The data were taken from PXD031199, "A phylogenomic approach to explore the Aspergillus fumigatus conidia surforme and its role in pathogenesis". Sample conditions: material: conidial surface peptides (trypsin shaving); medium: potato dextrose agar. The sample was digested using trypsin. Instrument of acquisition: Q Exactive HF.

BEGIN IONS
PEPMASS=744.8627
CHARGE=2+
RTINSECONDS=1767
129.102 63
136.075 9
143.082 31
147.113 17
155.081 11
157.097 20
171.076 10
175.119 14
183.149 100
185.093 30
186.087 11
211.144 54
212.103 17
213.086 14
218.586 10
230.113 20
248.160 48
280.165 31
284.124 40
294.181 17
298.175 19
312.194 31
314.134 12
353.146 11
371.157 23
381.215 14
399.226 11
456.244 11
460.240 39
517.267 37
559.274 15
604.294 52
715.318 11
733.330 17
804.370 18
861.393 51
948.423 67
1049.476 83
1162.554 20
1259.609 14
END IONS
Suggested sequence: AASPLTSGAESGPDTK (almost certain)
Modifications: none
Theoretical neutral mass: 1487.7104 Da
Bond coverage: 13 of 15
Neutral mass: 1487.711 Da
Fragment assignments: 147.113 (y1), 248.160 (y2), 460.240 (y4), 517.267 (y5), 604.294 (y6), 733.330 (y7), 804.370 (y8), 861.393 (y9), 948.423 (y10), 1049.476 (y11), 1162.554 (y12), 1259.609 (y13), 143.082 (b2), 230.113 (b3), 129.102 (y1-H2O), 715.318 (y7-H2O), 212.103 (b3-H2O), 155.081 (int. GP), 157.097 (int. SP-CO), 183.149 (int. PL-CO), 185.093 (int. SP), 211.144 (int. PL), 213.086 (int. PD), 280.165 (int. SPL-H2O), 294.181 (int. PLT-H2O), 298.175 (int. SPL), 312.194 (int. PLT), 314.134 (int. PDT), 371.157 (int. ESGP), 399.226 (int. SPLT), 456.244 (int. PLTSG)